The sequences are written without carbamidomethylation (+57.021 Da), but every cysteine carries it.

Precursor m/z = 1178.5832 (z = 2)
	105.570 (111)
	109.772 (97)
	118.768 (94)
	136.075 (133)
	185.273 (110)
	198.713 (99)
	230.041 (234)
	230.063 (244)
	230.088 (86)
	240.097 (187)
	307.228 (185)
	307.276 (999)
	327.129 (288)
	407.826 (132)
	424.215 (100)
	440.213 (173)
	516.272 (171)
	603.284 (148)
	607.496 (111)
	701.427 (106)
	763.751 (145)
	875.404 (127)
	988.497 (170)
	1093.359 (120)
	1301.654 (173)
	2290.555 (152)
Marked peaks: 516.272 [y5] | 875.404 [y8] | 988.497 [y9] | 1301.654 [y12] | 240.097 [b2-H2O] | 327.129 [b3-H2O] | 440.213 [b4-H2O] | 603.284 [b5-H2O] | 136.075 [immonium Y]
Putative IDs:
* EQSLYFTSVVDVLTEESGPQK 60%
Measured neutral mass: 2355.152 Da

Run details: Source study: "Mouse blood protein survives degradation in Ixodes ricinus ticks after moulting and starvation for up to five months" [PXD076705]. Sample source (organism): Ixodes ricinus. The study asks whether mouse blood proteins taken up by Ixodes ricinus larvae persist through moulting into nymphs and during later starvation, which is relevant to alpha-Gal sensitisation by ticks. Larvae were fed on mice and moulted into nymphs, and pooled nymphs were analysed at 0, 10 and 20 weeks of starvation. Unfed larvae served as the negative control. Digestion protease: trypsin. Fragmentation: HCD; instrument: Q Exactive HF.